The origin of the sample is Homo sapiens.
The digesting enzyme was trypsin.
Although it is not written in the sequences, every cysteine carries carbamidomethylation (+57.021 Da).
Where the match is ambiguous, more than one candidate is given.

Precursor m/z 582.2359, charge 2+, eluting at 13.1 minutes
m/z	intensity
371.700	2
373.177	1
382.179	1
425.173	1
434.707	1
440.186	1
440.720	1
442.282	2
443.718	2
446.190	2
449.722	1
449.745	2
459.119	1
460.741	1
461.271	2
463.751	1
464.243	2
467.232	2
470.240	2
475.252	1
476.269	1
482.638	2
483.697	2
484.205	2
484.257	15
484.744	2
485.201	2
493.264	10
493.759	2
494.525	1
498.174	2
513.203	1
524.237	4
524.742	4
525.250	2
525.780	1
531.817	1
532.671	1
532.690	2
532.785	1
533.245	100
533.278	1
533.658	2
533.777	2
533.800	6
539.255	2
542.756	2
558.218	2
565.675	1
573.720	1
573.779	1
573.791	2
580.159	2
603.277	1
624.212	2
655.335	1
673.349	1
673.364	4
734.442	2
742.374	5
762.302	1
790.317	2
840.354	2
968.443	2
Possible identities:
- S[Phospho]RS[Phospho]GSSPGLR | 50%
- S[Phospho]RSGSS[Phospho]PGLR | 35%
- S[Phospho]RSGS[Phospho]SPGLR | 10%
From protein: Serine/arginine repetitive matrix protein 2 (SRRM2, Q9UQ35); Residues: 1439-1448; Organism: Homo sapiens
Identified fragments under the best match: 371.70 -> y8-H3PO4 2+ | 442.28 -> y4 | 446.19 -> b9-H3PO4 2+ | 449.75 -> y9-H3PO4 2+ | 533.25 -> parent-H3PO4 2+ | 573.72 -> parent-NH3 2+ | 624.21 -> b6-H3PO4 | 673.36 -> y7 | 742.37 -> y8-H3PO4 | 840.35 -> y8